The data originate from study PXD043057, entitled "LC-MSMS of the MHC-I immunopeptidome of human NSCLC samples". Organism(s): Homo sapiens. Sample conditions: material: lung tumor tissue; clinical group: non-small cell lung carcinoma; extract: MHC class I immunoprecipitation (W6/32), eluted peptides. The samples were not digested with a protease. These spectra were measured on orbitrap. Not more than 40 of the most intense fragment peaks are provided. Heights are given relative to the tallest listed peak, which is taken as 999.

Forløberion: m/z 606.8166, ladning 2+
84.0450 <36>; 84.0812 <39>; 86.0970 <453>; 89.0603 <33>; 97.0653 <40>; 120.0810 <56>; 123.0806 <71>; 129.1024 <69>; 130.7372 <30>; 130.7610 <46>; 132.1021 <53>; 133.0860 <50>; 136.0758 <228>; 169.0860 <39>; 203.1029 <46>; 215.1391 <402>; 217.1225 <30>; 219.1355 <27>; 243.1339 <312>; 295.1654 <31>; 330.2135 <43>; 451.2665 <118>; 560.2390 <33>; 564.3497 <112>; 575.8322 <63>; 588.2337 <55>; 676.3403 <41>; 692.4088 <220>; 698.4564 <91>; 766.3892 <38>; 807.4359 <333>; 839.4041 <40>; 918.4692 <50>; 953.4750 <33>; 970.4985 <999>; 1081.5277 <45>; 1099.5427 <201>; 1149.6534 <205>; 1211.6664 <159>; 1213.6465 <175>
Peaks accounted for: [(132.1021, "y_1"), (295.1654, "y_2"), (451.2665, "y_3"), (564.3497, "y_4"), (692.4088, "y_5"), (807.4359, "y_6"), (970.4985, "y_7"), (1099.5427, "y_8"), (243.1339, "b_2"), (918.4692, "b_7"), (1081.5277, "b_8"), (953.4750, "y_7-NH3"), (215.1391, "a_2"), (84.0450, "E-H2O immonium"), (86.0970, "L/I immonium"), (136.0758, "Y immonium")]
Peptide: LEYDQIRYI, 0.99
PTMs: none | Formula: C56H85N13O17 | Precursor mass error: +0.0 ppm | Explained intensity: 70% | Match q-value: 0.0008 | Protein's organism: Homo sapiens | Measured neutral mass: 1211.619 Da